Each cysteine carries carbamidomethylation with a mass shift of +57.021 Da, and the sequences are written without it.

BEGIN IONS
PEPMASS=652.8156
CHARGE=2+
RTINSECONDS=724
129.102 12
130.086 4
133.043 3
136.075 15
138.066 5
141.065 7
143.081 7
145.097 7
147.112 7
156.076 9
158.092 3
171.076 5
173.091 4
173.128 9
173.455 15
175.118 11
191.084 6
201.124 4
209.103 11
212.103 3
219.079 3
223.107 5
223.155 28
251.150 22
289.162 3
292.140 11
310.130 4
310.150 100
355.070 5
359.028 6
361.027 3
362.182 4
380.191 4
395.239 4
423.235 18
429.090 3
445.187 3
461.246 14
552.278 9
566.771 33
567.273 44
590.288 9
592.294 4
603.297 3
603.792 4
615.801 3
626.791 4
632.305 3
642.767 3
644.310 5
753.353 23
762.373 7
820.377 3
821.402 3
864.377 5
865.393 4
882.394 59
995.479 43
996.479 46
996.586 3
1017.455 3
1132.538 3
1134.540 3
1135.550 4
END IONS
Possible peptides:
  TAHIEYETANR, probability 99%
Calculated mass: 1303.6157 Da
Bond coverage: 8 of 10
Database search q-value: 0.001
Neutral mass: 1303.617 Da
Order not shown by the fragments: T1-A2, T8-A9
Explained peaks: 136.075 = imm Y; 145.097 = a2+; 158.092 = y1-NH3+; 173.091 = b2+; 175.118 = y1+; 209.103 = internal-AH; 223.155 = internal-HI-CO; 251.150 = internal-HI; 289.162 = y2+; 292.140 = b3-H2O+; 310.150 = b3+; 362.182 = internal-HIE-H2O; 380.191 = internal-HIE; 395.239 = a4+; 423.235 = b4+; 461.246 = y4+; 552.278 = b5+; 566.771 = y9++; 567.273 = y9++ isotope; 590.288 = y5+; 753.353 = y6+; 864.377 = y7-H2O+; 882.394 = y7+; 995.479 = y8+; 996.479 = y8+ isotope; 1132.538 = y9+

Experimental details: Proteolysis was carried out with trypsin. The measurements used Orbitrap Fusion as the mass spectrometer and HCD for fragmentation.